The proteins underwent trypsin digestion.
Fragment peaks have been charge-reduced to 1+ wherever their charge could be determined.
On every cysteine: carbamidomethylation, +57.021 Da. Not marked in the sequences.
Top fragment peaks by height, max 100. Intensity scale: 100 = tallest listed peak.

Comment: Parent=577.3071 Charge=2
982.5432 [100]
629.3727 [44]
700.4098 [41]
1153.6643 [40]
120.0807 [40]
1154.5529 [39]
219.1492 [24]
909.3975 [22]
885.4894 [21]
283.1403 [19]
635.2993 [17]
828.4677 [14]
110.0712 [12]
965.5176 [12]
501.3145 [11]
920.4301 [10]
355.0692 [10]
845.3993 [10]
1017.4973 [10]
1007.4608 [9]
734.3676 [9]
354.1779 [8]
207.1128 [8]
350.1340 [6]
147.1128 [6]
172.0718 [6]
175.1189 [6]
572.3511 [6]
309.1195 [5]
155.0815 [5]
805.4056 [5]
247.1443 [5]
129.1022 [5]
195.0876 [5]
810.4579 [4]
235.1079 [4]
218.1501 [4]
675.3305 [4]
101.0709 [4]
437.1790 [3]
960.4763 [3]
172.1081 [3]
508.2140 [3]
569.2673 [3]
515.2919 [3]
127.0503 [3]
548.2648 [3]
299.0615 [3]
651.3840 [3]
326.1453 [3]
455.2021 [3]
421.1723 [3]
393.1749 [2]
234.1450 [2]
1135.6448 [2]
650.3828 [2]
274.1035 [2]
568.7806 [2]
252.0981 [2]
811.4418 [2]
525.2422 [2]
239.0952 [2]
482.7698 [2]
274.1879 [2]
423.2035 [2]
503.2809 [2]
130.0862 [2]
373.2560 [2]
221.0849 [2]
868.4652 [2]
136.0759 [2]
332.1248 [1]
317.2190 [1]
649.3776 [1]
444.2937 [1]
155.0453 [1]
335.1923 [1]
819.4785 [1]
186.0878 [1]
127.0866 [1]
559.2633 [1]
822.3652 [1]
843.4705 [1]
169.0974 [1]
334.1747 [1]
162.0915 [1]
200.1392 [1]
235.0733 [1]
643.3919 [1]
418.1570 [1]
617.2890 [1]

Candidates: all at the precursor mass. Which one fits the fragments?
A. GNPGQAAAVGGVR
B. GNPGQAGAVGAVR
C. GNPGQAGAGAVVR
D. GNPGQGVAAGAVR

C. Matched b and y ions per candidate: 10 for A, 12 for B, 14 for C and 9 for D.

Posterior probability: 0.99
Assigned peaks:
  175.1189 y1 +R
  274.1879 y2 +V
  373.2560 y3 +V
  444.2937 y4 +A
  501.3145 y5 +G
  572.3511 y6 +A
  629.3727 y7 +G
  700.4098 y8 +A
  828.4677 y9 +Q
  885.4894 y10 +G
  982.5432 y11 +P
  172.0718 b2 +GN
  326.1453 b4 +PG
  525.2422 b6 +QA
  811.4418 y9-NH3
  868.4652 y10-NH3
  965.5176 y11-NH3
  155.0453 b2-NH3
  252.0981 b3-NH3
  309.1195 b4-NH3
  437.1790 b5-NH3
  508.2140 b6-NH3
  127.0866 int(PG-CO)
  155.0815 int(PG)
  186.0878 int(GQ)
  283.1403 int(PGQ)
  354.1779 int(PGQA)
  101.0709 imm(Q)